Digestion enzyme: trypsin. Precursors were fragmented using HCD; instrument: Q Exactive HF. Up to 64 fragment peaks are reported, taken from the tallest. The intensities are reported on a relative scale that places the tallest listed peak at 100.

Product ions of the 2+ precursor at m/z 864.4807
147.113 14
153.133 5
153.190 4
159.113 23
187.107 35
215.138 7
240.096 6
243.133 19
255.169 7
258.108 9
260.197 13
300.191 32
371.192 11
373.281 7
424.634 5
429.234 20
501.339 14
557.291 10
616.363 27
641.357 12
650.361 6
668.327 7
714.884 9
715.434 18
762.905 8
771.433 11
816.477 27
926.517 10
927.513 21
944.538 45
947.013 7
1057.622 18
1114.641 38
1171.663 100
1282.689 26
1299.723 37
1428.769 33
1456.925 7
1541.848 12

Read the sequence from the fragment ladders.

At charge 2+, a precursor m/z of 864.4807 gives a neutral mass of 1726.947 Da.

With water plus a proton (19.018) as the starting point, the y ladder from the C-terminus reads:
y1 147.113: +128.095 = K
y2 260.197: +113.084 = L/I
y3 373.281: +113.084 = L/I
y4 501.339: +128.058 = Q
y5 616.363: +115.024 = D
y6 715.434: +99.071 = V
y7 816.477: +101.043 = T
y8 944.538: +128.061 = Q
y9 1057.622: +113.084 = L/I
y10 1114.641: +57.019 = G
y11 1171.663: +57.022 = G
y12 1299.723: +128.060 = Q
y13 1428.769: +129.046 = E
y14 1541.848: +113.079 = L/I
What is left from the last y ion to MH+: 186.11 = a mass that would fit S + V

Reading the b ions from the N-terminus, with a proton (1.007) as the start:
b2 187.107: +186.100 = a mass that would fit S + V
b3 300.191: +113.084 = L/I
b4 429.234: +129.043 = E
b5 557.291: +128.057 = Q

Together the steps give [186.100 Da]LEQGGLQTVDQLLK, with each open stretch written as its mass. L stands for leucine or isoleucine, which have the same mass.

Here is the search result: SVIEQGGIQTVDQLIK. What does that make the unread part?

SV accounts for the 186.100 gap (calc. 186.100).
Peptide mass: 1726.947 Da (calculated).

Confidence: confident
Fragment annotation: 147.113 -> y1 | 159.113 -> a2 | 187.107 -> b2 | 215.138 -> IE-CO internal | 240.096 -> EQ-H2O internal | 243.133 -> IE internal | 258.108 -> EQ internal | 260.197 -> y2 | 300.191 -> b3 | 371.192 -> IEQ internal | 373.281 -> y3 | 429.234 -> b4 | 501.339 -> y4 | 557.291 -> b5 | 616.363 -> y5 | 641.357 -> y12-H2O^2+ | 650.361 -> y12^2+ | 714.884 -> y13^2+ | 715.434 -> y6 | 771.433 -> y14^2+ | 816.477 -> y7 | 927.513 -> y8-NH3 | 944.538 -> y8 | 1057.622 -> y9 | 1114.641 -> y10 | 1171.663 -> y11 | 1282.689 -> y12-NH3 | 1299.723 -> y12 | 1428.769 -> y13 | 1541.848 -> y14